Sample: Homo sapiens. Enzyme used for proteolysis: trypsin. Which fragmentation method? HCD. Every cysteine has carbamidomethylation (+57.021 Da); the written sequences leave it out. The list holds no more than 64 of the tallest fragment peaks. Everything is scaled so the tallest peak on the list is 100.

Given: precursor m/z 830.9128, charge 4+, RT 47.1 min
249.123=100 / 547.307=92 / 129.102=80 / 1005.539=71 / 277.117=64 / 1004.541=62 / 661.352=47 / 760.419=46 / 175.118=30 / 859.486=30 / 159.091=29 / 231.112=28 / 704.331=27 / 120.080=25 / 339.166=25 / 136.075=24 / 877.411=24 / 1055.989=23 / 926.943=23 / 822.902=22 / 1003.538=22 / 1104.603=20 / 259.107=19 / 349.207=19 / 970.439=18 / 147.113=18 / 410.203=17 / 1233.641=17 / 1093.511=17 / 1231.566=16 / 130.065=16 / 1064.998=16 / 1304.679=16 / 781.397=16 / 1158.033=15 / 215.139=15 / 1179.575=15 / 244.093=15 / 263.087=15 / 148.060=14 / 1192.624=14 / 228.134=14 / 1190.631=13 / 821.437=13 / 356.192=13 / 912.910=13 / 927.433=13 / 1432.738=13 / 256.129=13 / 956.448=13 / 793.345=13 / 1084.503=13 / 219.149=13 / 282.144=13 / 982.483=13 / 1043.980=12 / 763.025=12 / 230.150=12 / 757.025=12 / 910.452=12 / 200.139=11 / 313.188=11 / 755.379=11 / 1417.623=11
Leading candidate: EFVSESGVKYHINSVHAEDWFVVNPTTTK (0.90)
Theoretical neutral mass: 3319.6150 Da
Share of listed intensity explained: 52%
Bonds covered: 13 of 28
Source protein: Zinc finger protein 512 (ZNF512, Q96ME7)
Location: 448-476
Taxon: Homo sapiens
Peak annotations: 249.12: a2; 547.31: y5; 129.10: y1-H2O; 277.12: b2; 661.35: y6; 760.42: y7; 859.49: y8; 159.09: imm(W); 120.08: imm(F); 136.08: imm(Y); 1055.99: b19-H2O 2+; 822.90: y14 2+; 259.11: b2-H2O; 349.21: y3; 147.11: y1; 1231.57: b21 2+; 1065.00: b19 2+; 1158.03: b20 2+; 1179.58: y20 2+; 1192.62: y10; 228.13: internal-IN; 982.48: y26 3+; 230.15: y2-H2O; 910.45: y24 3+; 200.14: internal-IN-CO; 313.19: internal-VVN